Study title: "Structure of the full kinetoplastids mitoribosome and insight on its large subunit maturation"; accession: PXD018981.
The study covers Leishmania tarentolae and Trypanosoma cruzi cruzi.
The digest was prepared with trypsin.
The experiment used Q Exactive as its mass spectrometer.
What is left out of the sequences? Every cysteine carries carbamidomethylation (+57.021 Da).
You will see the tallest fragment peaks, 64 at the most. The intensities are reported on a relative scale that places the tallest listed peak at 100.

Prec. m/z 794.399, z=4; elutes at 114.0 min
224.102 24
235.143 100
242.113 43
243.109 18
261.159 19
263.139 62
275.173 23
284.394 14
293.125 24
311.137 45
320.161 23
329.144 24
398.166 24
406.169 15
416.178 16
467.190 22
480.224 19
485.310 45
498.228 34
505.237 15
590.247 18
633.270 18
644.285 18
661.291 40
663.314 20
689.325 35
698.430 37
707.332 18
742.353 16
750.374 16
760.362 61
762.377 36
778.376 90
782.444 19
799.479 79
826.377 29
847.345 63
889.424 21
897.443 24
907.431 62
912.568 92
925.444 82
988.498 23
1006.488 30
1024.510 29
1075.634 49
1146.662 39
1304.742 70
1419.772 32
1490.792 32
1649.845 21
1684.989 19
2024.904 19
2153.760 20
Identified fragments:
275.173  y3
485.310  y5
698.430  y7
799.479  y8
912.568  y9
1075.634  y10
1146.662  y11
1304.742  y13
1419.772  y14
1490.792  y15
263.139  b2
320.161  b3
505.237  b6
707.332  b8
778.376  b9
925.444  b10
1024.510  b11
782.444  y8-NH3
689.325  b8-H2O
760.362  b9-H2O
907.431  b10-H2O
1006.488  b11-H2O
235.143  a2
750.374  a9
897.443  a10
224.102  int. PGS-H2O
242.113  int. PGS
243.109  int. GGGA
329.144  int. PGSS
416.178  int. PGSSS
Likeliest peptide: VYGGGATTAFVPGSSSSSAADGTAYLTGRPIGAK
Confidence: confident
Modifications: none; Formula: C138H216N38O48; Share of listed intensity explained: 68%; Bond coverage: 17 of 33; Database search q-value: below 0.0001; From protein: Ribosomal protein S8 (LtaPh_1808100, A0A640KDX6); Residues: 12-45; Species: Leishmania tarentolae; Observed mass: 3173.567 Da